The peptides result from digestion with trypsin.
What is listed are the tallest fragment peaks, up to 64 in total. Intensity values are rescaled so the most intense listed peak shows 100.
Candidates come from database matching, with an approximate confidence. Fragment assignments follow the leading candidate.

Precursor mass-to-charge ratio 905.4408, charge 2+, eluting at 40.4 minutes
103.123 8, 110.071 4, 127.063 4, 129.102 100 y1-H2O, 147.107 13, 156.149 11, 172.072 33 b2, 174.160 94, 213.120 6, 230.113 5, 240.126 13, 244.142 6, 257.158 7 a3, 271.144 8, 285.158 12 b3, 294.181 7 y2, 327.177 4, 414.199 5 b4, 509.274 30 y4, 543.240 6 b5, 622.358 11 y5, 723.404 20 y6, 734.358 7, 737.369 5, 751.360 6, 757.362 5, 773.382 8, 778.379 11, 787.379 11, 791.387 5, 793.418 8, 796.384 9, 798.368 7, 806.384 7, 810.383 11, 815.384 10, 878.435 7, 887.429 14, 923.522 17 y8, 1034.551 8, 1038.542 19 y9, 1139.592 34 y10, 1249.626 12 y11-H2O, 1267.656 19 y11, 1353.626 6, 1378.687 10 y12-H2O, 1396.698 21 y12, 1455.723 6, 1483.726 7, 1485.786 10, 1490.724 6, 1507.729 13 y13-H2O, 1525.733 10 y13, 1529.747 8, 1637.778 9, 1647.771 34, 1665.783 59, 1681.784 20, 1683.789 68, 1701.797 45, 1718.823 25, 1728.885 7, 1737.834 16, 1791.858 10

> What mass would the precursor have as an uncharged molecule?
Using (m/z − 1.00728) × 2, the mass is 1808.867 Da.

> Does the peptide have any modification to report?
No reportable modification.

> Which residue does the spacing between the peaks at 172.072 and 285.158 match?
The difference is 113.086, which corresponds to leucine or isoleucine (L/I), residue mass 113.084.

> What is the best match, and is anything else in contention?
GNIEEQTDSLTITNFK
How sure: high
Competing matches: nothing close